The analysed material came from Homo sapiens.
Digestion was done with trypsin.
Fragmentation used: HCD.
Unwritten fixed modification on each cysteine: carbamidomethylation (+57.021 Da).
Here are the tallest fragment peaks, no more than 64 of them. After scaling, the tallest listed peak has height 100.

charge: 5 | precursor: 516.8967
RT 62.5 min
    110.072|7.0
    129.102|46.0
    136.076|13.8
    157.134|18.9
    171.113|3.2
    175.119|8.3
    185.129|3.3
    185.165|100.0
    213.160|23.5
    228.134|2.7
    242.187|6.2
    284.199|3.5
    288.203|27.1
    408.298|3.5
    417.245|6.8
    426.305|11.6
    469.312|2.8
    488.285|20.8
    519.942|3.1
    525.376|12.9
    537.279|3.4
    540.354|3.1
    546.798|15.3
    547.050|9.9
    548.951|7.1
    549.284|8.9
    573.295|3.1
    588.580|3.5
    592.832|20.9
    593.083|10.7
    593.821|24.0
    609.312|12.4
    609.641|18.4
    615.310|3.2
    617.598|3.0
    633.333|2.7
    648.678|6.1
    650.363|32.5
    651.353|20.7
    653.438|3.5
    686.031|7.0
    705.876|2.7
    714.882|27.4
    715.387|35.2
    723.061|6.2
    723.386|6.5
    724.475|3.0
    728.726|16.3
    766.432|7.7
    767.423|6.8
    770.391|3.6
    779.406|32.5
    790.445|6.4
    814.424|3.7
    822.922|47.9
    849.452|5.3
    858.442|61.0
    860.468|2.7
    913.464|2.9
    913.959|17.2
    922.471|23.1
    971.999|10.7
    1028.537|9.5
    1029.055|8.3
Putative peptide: LVALKLVQASEELLREHYAELR
Assignment confidence: 0.99
Error: +1.4 ppm
Protein: Nucleoside diphosphate kinase 3 (NME3, Q13232)
Protein positions: 52-73
Measured neutral mass: 2579.447 Da
Fragment assignments:
175.119  y1
288.203  y2
417.245  y3
488.285  y4
651.353  y5
537.279  y8++
593.821  y9++
650.363  y10++
714.882  y11++
779.406  y12++
519.942  y12+++
822.922  y13++
548.951  y13+++
858.442  y14++
922.471  y15++
615.310  y15+++
971.999  y16++
1028.537  y17++
686.031  y17+++
728.726  y18+++
766.432  y19+++
213.160  b2
284.199  b3
525.376  b5
633.333  y5-H2O
770.391  y6-H2O
705.876  y11-H2O++
913.464  y15-H2O++
913.959  y15-NH3++
185.165  a2
157.134  AL-CO internal
171.113  VA internal
185.129  AL internal
228.134  VQ internal
242.187  LK internal
426.305  ALKL internal
469.312  KLVQ internal
110.072  imm(H)
136.076  imm(Y)
549.284  y13+++ M+1
715.387  y11++ M+1